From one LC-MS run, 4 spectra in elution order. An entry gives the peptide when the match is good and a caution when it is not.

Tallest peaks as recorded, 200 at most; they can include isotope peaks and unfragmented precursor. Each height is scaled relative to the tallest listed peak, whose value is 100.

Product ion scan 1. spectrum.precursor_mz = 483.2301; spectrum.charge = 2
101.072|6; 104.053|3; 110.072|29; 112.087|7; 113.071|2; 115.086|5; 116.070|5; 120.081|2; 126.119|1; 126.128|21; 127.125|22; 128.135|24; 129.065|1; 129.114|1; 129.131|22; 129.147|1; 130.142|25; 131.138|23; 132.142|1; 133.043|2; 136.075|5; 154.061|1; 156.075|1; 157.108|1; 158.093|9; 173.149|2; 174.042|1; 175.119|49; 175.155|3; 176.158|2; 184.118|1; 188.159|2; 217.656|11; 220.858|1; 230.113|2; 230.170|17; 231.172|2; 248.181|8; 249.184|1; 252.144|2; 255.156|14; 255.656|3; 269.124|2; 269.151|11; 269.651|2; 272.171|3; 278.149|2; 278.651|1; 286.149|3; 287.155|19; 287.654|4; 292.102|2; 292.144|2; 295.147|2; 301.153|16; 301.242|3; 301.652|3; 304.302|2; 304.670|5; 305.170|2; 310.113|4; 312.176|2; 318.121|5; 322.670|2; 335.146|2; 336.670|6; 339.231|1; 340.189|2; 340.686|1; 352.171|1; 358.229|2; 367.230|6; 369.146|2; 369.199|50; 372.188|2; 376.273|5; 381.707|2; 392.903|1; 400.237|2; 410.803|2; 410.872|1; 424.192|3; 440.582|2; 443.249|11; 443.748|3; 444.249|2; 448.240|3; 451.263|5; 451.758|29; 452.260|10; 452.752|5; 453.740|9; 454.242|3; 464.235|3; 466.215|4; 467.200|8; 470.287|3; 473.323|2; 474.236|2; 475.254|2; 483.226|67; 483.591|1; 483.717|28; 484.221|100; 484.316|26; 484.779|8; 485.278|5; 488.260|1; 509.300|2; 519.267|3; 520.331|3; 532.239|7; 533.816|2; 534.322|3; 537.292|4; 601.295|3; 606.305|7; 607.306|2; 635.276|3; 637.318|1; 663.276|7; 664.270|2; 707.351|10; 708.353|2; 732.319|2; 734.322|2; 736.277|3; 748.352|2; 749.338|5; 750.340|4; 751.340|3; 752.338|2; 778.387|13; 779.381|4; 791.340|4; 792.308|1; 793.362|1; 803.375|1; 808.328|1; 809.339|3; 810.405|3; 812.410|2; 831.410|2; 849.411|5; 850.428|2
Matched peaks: none made
Sequence: unknown
A peptide near this m/z would explain some peaks: (tmt)-M(ox)SHAATSALC(cam)R (3+, m/z 483.91): y(1) = 175.119, b(2) = 464.235, y(4) = 519.267, b(3) = 601.295, y(5) = 606.305, y(6) = 707.351, y(7) = 778.387

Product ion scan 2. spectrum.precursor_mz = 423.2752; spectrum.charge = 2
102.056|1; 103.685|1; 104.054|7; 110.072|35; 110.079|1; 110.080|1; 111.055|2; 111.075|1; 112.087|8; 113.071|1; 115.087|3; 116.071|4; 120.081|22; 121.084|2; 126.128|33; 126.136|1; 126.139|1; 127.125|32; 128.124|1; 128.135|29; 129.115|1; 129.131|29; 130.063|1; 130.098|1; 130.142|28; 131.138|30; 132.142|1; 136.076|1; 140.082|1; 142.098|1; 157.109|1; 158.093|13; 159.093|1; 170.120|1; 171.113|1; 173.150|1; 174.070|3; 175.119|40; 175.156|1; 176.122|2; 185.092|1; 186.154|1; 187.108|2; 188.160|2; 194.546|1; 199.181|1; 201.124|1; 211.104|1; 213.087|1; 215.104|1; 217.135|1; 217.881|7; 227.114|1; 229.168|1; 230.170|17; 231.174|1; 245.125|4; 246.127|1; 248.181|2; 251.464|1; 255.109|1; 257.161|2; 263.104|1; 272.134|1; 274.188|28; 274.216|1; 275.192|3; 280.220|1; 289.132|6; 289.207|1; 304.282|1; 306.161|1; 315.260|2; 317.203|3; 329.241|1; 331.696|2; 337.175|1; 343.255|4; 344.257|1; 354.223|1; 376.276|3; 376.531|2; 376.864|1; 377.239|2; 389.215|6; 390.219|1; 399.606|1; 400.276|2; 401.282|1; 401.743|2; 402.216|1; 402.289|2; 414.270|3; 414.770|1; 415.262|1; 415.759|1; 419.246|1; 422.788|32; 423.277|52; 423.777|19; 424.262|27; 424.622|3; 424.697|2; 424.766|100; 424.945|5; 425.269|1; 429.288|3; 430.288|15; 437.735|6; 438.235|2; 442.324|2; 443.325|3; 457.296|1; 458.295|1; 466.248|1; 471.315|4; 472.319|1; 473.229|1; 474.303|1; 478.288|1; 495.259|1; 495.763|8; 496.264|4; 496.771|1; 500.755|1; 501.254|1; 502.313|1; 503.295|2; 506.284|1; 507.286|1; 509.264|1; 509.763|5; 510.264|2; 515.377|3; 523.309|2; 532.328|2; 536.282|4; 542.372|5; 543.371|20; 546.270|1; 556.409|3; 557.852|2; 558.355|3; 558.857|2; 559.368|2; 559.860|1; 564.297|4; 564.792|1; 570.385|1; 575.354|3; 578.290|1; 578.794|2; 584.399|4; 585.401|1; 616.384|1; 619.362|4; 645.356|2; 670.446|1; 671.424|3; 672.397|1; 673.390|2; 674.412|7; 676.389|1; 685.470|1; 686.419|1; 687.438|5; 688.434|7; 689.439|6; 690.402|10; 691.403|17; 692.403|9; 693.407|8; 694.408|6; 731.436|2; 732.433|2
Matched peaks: none made
Sequence: unassigned

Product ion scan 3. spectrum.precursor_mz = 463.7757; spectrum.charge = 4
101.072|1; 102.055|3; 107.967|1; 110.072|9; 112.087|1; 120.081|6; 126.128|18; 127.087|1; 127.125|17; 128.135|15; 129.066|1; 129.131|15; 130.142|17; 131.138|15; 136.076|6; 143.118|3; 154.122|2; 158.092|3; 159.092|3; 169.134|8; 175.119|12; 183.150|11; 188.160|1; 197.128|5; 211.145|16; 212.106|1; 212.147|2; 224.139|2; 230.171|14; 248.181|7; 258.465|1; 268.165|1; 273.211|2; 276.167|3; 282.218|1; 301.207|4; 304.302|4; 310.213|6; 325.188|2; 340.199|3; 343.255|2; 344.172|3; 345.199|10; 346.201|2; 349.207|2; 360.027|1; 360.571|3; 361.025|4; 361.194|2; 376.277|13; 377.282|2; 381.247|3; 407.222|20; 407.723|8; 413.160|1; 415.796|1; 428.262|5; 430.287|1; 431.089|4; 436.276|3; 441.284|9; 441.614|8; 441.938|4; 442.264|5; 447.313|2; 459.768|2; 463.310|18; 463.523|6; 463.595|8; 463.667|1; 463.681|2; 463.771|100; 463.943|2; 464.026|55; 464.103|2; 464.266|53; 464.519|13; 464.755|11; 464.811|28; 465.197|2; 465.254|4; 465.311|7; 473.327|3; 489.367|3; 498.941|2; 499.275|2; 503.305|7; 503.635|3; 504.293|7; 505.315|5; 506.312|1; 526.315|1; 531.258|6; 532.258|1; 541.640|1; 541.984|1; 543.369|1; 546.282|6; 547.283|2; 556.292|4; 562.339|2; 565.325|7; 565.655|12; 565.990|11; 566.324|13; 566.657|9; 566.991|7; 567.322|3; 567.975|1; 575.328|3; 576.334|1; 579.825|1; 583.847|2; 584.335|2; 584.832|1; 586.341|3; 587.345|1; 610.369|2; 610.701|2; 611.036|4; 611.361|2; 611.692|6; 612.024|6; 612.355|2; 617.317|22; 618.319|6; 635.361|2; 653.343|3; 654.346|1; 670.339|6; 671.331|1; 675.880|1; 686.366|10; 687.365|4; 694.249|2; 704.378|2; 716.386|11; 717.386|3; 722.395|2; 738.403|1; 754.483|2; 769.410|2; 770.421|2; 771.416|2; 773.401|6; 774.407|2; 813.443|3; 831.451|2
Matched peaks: none made
Sequence: not identified

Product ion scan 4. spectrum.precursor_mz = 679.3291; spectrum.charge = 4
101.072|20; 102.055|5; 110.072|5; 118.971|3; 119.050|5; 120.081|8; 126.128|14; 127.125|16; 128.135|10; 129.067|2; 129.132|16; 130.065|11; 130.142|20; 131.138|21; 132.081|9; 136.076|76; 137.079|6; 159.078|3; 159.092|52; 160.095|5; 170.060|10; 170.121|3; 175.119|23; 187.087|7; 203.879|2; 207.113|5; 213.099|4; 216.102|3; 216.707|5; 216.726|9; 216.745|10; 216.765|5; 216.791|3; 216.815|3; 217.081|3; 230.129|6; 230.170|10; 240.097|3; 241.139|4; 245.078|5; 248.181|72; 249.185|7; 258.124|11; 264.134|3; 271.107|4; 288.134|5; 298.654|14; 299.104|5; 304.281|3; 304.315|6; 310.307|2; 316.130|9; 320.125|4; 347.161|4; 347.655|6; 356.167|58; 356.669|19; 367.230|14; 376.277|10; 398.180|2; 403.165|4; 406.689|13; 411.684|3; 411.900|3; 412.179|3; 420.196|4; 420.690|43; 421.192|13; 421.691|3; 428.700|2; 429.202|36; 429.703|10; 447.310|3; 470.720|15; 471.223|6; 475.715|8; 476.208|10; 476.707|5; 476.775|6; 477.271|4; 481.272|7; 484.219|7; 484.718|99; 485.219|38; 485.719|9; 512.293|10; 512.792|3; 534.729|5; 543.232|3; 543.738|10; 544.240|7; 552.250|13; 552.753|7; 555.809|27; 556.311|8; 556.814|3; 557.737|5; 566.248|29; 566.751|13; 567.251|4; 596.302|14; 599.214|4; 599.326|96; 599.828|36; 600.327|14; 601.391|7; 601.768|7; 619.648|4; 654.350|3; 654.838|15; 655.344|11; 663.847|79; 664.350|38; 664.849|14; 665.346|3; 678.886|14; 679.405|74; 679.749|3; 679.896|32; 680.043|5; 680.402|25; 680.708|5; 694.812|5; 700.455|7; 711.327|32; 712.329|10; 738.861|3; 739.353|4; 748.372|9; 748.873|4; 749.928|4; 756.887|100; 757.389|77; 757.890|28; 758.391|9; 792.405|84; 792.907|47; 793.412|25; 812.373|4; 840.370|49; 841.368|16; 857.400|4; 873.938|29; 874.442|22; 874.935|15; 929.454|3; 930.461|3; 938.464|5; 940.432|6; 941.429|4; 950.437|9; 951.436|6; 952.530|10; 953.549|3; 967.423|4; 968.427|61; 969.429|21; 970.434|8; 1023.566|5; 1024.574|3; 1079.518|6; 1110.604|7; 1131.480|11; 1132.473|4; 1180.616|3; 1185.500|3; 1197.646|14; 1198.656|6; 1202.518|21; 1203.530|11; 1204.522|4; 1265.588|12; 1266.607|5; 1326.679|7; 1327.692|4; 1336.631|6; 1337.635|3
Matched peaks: none made
Sequence: none found

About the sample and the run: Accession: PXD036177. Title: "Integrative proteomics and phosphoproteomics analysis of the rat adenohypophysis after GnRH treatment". This one is from Rattus norvegicus. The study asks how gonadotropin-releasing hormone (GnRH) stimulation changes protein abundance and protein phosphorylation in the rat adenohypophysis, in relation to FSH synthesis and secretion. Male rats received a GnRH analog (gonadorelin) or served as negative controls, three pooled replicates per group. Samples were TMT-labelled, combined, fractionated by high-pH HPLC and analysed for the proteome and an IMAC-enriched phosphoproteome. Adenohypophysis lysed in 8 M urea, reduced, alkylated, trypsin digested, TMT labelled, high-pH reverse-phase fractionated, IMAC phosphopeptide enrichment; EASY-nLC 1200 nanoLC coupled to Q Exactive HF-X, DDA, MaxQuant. Proteins were digested with trypsin. Fragmentation: HCD.